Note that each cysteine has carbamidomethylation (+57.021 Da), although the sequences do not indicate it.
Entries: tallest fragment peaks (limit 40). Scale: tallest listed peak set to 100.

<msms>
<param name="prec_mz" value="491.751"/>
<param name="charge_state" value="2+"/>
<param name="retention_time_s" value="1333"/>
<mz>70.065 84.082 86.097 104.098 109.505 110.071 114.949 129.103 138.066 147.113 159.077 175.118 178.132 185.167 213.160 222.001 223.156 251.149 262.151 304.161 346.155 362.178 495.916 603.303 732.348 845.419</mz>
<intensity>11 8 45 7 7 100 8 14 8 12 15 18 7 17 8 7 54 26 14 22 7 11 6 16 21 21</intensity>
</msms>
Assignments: 110.07 -> Imm-H, 223.16 -> a2, 86.10 -> Imm-L/I, 251.15 -> b2, 304.16 -> y2, 732.35 -> y6, 175.12 -> y1, 603.30 -> y5, 362.18 -> b3-H2O
Peptide candidates:
* HLEGLEER (confident)
Chemical formula: C41H67N13O15 | Cleavages seen: 4 of 7 | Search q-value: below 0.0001 | Protein match: Chromosomal replication initiator protein DnaA (dnaA, Q04N63) | Position in protein: 258-265 | Protein's organism: Streptococcus pneumoniae | Observed mass: 981.487 Da

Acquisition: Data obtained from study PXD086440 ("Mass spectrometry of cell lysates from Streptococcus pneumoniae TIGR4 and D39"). The study covers Streptococcus pneumoniae TIGR4 and Streptococcus pneumoniae D39. Sample conditions: strain: D39; genotype: wild type; material: cell lysate; extract: size-exclusion fractions 4-5, >10 kDa, SDS-PAGE band. Peptides were generated by digestion with trypsin. Recorded on Q Exactive HF.